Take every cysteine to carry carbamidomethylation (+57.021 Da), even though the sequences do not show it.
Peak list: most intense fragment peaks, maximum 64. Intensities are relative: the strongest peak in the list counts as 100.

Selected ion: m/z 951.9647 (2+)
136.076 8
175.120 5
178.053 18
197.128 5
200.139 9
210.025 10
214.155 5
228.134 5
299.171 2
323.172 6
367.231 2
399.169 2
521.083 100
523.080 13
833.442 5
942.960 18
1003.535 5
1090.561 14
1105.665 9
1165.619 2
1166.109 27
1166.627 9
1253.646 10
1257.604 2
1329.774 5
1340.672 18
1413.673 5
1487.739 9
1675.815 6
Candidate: QVGMFSYSGLTVEQ[Deamidated]VTR (confidence 0.90)
Modifications: deamidation on Q14; Formula: C83H131N21O28S; Calculated monoisotopic mass: 1901.9193 Da; Matched intensity: 34%; Bonds covered: 8 of 16; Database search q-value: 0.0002; Source protein: Aminotransferase (tyrB, Q88LG1); Protein positions: 346-362; Organism: Pseudomonas putida; Precursor neutral mass: 1901.915 Da; Residues whose order the peaks leave open: Q1-V2, G3-M4, G9-L10, T11-T16
Peak identities: 175.120 -> y1 | 833.442 -> y7 | 1003.535 -> y9 | 1090.561 -> y10 | 1253.646 -> y11 | 1340.672 -> y12 | 1487.739 -> y13 | 1675.815 -> y15 | 228.134 -> b2 | 399.169 -> b4-NH3 | 200.139 -> a2 | 942.960 -> prec-H2O++ | 136.076 -> immonium Y

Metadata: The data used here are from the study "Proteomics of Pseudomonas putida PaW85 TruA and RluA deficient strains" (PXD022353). The biological source of the sample is Pseudomonas putida KT2440. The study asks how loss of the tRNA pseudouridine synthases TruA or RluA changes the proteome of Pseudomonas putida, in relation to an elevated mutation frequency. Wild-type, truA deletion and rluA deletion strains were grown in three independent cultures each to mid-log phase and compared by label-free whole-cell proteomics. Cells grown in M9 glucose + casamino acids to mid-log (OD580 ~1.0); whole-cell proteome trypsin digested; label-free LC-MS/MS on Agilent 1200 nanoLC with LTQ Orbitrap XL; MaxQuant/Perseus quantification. Recorded for this sample: strain: PaW85 (KT2440 isogenic); material: whole cells; genotype: rluA deletion; medium: M9 glucose + casamino acids; time: mid-log phase. Digestion protease: trypsin. Source instrument: LTQ Orbitrap XL.